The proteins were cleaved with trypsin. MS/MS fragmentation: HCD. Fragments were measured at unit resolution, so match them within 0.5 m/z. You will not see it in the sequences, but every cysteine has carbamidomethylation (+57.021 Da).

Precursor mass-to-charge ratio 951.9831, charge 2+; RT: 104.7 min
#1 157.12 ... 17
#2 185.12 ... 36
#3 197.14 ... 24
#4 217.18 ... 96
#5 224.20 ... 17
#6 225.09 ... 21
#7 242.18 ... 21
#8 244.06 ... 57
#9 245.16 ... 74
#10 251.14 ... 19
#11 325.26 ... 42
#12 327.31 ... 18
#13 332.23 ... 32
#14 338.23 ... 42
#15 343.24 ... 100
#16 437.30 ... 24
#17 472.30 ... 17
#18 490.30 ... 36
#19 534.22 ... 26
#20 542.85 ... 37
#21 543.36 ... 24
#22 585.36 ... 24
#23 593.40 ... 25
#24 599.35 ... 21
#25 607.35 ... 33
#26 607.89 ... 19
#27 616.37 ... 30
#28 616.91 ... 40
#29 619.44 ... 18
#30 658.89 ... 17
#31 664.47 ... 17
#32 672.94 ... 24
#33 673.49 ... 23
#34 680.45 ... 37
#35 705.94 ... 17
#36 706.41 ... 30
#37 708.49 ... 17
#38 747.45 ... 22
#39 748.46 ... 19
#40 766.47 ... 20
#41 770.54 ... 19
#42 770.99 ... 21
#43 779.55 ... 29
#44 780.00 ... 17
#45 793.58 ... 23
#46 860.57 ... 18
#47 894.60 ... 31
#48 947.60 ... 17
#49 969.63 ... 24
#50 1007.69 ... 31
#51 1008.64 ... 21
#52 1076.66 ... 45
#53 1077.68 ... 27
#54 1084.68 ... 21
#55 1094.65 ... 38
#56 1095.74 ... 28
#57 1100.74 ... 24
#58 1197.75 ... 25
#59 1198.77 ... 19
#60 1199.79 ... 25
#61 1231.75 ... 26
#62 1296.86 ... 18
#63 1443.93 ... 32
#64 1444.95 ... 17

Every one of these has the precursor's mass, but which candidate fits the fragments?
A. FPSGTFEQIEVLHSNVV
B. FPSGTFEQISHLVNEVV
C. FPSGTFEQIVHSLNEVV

B fits best. Matches (b and y ions) = 7 for A, 13 for B and 9 for C.

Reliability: confident, 98%
Fragment annotation: 245.16 [b(2)], 332.23 [b(3)], 490.30 [b(5)], 766.47 [b(7)], 894.60 [b(8)], 1007.69 [b(9)], 1094.65 [b(10)], 1231.75 [b(11)], 616.37 [b(11) 2+], 1443.93 [b(13)], 779.55 [b(14) 2+], 472.30 [b(5)-H2O], 619.44 [b(6)-H2O], 1076.66 [b(10)-H2O], 217.18 [y(2) or a(2)], 1008.64 [b(9) iso1], 1077.68 [b(10)-H2O iso1], 1095.74 [b(10) iso1], 1444.95 [b(13) iso1]